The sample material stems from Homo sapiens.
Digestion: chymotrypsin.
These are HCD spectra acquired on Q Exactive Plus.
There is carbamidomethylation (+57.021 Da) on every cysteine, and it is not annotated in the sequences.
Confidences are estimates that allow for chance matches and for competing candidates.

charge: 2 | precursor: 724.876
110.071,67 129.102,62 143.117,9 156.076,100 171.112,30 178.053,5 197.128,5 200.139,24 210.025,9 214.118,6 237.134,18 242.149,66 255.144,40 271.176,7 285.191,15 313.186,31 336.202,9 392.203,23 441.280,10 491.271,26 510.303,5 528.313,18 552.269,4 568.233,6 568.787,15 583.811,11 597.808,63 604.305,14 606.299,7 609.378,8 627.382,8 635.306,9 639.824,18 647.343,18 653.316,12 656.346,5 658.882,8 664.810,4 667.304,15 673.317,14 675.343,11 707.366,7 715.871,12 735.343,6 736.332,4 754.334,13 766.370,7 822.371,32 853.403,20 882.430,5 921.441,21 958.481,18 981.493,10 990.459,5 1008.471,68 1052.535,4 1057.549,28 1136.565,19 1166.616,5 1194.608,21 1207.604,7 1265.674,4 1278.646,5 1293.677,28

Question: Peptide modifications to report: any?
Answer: Modifications to report: none.

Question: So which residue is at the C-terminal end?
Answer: H = histidine.

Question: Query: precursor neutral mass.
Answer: 1447.737 Da; that is (m/z − 1.00728) times 2.

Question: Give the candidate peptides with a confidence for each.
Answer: VAAAKSVSEDVHVH
Confidence: high, 99%

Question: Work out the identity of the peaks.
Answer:
m/z 156.076: y1
m/z 255.144: y2
m/z 392.203: y3
m/z 491.271: y4
m/z 606.299: y5
m/z 735.343: y6
m/z 822.371: y7
m/z 921.441: y8
m/z 1008.471: y9
m/z 1136.565: y10
m/z 568.787: y10^2+
m/z 1207.604: y11
m/z 604.305: y11^2+
m/z 1278.646: y12
m/z 639.824: y12^2+
m/z 675.343: y13^2+
m/z 171.112: b2
m/z 242.149: b3
m/z 313.186: b4
m/z 441.280: b5
m/z 528.313: b6
m/z 627.382: b7
m/z 958.481: b10
m/z 1057.549: b11
m/z 1194.608: b12
m/z 597.808: b12^2+
m/z 1293.677: b13
m/z 647.343: b13^2+
m/z 237.134: y2-18
m/z 990.459: y9-18
m/z 510.303: b6-18
m/z 143.117: a2
m/z 285.191: a4
m/z 1166.616: a12
m/z 1265.674: a13
m/z 715.871: prec-18^2+
m/z 200.139: AK internal
m/z 214.118: AAA internal
m/z 271.176: AAK internal
m/z 336.202: VHV internal
m/z 110.071: immonium H

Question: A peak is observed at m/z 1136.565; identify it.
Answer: The peak at m/z 1136.565 comes from y10, that is, the last 10 residues (KSVSEDVHVH), charge 1+.

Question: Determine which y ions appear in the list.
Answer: y1, y2, y3, y4, y5, y6, y7, y8, y9, y10, y11, y12 and y13.

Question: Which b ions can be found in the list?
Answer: b2, b3, b4, b5, b6, b7, b10, b11, b12 and b13.